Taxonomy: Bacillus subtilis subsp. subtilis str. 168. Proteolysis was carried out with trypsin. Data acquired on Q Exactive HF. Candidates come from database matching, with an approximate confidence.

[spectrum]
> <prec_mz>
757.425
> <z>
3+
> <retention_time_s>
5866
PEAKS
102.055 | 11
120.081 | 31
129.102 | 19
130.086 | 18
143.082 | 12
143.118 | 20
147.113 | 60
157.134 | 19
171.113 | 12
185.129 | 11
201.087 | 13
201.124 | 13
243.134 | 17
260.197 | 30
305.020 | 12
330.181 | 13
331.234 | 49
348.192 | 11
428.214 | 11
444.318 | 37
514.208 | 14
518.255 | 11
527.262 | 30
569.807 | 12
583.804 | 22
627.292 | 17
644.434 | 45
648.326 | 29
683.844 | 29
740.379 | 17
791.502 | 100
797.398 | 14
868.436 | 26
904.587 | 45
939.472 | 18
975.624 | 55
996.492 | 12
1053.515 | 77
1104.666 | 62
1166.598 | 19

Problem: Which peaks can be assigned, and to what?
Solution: 147.113 is y1+, 260.197 is y2+, 331.234 is y3+, 444.318 is y4+, 644.434 is y6+, 791.502 is y7+, 904.587 is y8+, 975.624 is y9+, 1104.666 is y10+, 514.208 is b5+, 627.292 is b6+, 740.379 is b7+, 797.398 is b8+, 868.436 is b9+, 939.472 is b10+, 996.492 is b11+, 1053.515 is b12+, 527.262 is b12++, 1166.598 is b13+, 583.804 is b13++, 648.326 is b14++, 683.844 is b15++, 129.102 is y1-H2O+, 130.086 is y1-NH3+, 518.255 is b12-H2O++, 143.082 is AA internal, 143.118 is LG-CO internal, 157.134 is AI-CO internal, 171.113 is LG internal, 185.129 is AI internal, 201.087 is EA internal, 201.124 is SI internal, 243.134 is IE internal, 330.181 is IFS-H2O internal, 348.192 is IFS internal, 102.055 is Imm-E, 120.081 is Imm-F

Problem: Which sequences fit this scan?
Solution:
* SMTGHLLGAAGGIEAIFSILAIK: 0.99